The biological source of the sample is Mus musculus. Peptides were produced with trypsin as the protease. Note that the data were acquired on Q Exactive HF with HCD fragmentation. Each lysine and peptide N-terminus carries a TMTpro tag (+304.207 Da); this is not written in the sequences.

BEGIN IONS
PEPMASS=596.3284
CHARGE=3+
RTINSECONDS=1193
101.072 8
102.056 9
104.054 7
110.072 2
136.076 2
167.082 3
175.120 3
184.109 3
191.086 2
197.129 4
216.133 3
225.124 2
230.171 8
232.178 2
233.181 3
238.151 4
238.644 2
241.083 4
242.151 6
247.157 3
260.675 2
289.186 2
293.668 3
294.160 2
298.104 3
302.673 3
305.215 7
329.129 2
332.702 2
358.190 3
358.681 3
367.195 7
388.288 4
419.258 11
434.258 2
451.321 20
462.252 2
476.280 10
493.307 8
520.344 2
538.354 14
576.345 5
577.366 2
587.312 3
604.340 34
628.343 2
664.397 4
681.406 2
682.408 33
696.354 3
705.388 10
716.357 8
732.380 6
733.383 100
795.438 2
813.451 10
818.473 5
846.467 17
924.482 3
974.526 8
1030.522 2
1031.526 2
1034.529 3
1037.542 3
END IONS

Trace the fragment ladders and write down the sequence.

In neutral form, the 3+ precursor at m/z 596.3284 has a mass of 1785.963 Da.

y series, C-terminal end first, starting from the mass of water plus a proton (19.018):
y1 451.321: +432.303 = K(+304.21)
y2 538.354: +87.033 = S
y4 682.408: +144.054 = a gap consistent with G + S
y5 813.451: +131.043 = M
Interval from the last y ion to the full peptide (MH+): 973.52 = a stretch of undetermined residues

b series | from N-terminus | start H+ (1.007):
b1 419.258: +418.251 = N with the terminal +304.21
b2 476.280: +57.022 = G
b3 604.340: +128.060 = Q
b4 733.383: +129.043 = E
b5 846.467: +113.084 = L/I
b6 974.526: +128.059 = Q

Partial sequence: NGQELQM<gap 144.054>SK. L is written for L/I.

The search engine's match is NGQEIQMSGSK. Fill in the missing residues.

- SG: calculated 144.053, observed 144.054
Peptide mass: 1785.954 Da (calculated).

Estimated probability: 99%
Interpreted peaks: {"imm(Q)": 101.07, "imm(E)": 102.06, "imm(M)": 104.05, "int(IQ)": 242.15, "y2-18^2+": 260.68, "y3-18^2+": 289.19, "tag ion": 305.22, "y4-18^2+": 332.70, "b1": 419.26, "y1": 451.32, "y6-18^2+": 462.25, "b2": 476.28, "y2-18": 520.34, "y2": 538.35, "a3": 576.35, "y3-18": 577.37, "b3-17": 587.31, "b3": 604.34, "y4-18": 664.40, "y4": 682.41, "a4": 705.39, "b4-17": 716.36, "b4": 733.38, "y5-18": 795.44, "y5": 813.45, "a5": 818.47, "b5": 846.47, "y6-17": 924.48, "b6": 974.53}